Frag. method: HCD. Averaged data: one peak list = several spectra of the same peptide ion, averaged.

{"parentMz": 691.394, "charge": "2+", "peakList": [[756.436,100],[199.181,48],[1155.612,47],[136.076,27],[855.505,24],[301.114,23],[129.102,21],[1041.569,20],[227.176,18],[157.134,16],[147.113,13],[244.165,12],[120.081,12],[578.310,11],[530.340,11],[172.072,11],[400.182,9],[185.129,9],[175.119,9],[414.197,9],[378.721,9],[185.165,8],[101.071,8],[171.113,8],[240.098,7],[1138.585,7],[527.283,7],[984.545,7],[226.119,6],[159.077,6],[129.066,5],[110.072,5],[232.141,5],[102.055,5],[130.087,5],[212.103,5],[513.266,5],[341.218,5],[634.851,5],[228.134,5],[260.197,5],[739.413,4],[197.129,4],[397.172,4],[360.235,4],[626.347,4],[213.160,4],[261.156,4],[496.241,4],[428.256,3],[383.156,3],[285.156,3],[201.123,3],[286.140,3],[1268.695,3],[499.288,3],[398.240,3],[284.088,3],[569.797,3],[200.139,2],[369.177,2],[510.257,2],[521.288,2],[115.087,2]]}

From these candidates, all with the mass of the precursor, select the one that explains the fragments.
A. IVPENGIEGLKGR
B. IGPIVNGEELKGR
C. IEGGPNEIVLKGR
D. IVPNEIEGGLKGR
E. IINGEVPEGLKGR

The answer is E.

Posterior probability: 0.99
Annotated peaks:
102.055: imm E
171.113: GL internal
172.072: NG internal
175.119: y_1
197.129: VP internal
199.181: a_2
200.139: IN-CO internal
227.176: b_2
228.134: IN internal
232.141: y_2
285.156: ING internal
286.140: GEV internal
301.114: NGE internal
341.218: b_3
360.235: y_3
378.721: y_7^2
398.240: b_4
400.182: NGEV internal
414.197: INGE internal
428.256: y_8^2
499.288: a_5
510.257: b_5-NH3
521.288: y_10^2
527.283: b_5
530.340: y_5
569.797: y_11-NH3^2
578.310: y_11^2
626.347: b_6
634.851: y_12^2
739.413: y_7-NH3
756.436: y_7
855.505: y_8
984.545: y_9
1041.569: y_10
1138.585: y_11-NH3
1155.612: y_11
1268.695: y_12